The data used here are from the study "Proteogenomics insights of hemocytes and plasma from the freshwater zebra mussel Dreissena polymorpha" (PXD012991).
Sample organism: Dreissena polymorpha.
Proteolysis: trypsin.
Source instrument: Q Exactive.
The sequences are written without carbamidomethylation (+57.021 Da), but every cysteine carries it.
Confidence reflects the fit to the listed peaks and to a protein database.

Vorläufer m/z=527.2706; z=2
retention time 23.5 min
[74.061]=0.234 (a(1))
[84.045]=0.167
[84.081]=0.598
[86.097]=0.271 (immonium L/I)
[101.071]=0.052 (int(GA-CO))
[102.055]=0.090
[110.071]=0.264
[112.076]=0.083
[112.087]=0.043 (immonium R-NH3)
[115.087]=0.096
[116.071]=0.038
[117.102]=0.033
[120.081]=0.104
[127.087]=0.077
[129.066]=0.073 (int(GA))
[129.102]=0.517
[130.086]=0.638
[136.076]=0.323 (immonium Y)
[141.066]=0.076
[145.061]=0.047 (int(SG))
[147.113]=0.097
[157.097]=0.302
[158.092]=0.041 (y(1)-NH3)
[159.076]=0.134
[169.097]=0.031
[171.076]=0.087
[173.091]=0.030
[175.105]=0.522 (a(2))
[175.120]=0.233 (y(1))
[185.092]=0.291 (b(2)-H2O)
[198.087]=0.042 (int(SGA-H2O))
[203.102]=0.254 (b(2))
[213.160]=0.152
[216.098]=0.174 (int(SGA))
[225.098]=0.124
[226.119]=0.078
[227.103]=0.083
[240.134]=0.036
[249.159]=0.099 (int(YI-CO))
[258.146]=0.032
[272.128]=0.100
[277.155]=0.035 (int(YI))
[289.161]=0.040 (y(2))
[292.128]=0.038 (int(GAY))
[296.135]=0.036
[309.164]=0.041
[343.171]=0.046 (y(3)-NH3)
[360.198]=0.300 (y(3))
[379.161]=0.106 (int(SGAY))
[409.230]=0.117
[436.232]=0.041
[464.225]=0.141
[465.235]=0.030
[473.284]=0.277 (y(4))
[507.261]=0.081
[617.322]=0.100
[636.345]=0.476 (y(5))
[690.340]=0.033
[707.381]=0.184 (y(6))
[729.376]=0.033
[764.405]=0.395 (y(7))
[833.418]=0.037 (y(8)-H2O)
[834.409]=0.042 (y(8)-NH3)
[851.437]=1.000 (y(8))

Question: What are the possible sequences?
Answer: TTSGAYIANR - 0.99

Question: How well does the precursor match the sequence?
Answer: Taking 527.2698 as the calculated m/z, the error equals +1.5 ppm.

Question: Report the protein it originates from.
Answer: Proteasome subunit beta (DPMN_124195, A0A9D4GT30), residues 54 to 63.

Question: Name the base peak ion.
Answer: Ion y(8) is the peak at m/z 851.437: the last 8 residues (SGAYIANR), charge 1+.

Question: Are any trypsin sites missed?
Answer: No missed sites.